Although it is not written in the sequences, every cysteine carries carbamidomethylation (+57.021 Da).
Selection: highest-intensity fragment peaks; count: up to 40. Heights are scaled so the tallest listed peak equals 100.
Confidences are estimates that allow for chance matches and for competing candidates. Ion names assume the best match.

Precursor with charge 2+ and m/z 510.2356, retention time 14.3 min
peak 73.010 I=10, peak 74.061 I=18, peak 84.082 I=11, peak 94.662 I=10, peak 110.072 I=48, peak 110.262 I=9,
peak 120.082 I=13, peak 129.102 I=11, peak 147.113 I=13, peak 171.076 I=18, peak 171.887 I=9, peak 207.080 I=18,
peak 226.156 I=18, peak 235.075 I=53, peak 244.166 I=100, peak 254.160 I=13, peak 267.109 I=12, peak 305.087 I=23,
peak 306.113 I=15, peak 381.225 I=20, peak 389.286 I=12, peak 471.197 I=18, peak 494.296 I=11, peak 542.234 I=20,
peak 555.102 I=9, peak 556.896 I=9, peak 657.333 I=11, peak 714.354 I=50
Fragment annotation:
ion	m/z
y(1)	147.113
y(2)	244.166
y(3)	381.225
y(5)	657.333
y(6)	714.354
b(2)	235.075
b(3)	306.113
y(1)-H2O	129.102
y(2)-H2O	226.156
b(2)-CH4SO	171.076
a(2)	207.080
int EH	267.109
int GFEH	471.197
immonium K-NH3	84.082
immonium H	110.072
immonium F	120.082
Suggested sequence: M[Oxidation]SAGFEHPK
Conf.: 99%
Modifications: oxidation on M1; Mass error: +2.4 ppm; Explained intensity: 74%; Bonds covered: 6 of 8; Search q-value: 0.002; From protein: PABS domain-containing protein (SMACR_06606, A0A8S8ZQ55); Organism: Sordaria macrospora; Precursor neutral mass: 1018.457 Da; Specificity: one end was not made by the enzyme

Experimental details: Source organism: Sordaria macrospora. Peptides were produced with trypsin as the protease. Fragment spectra were generated by HCD and measured on Q Exactive HF.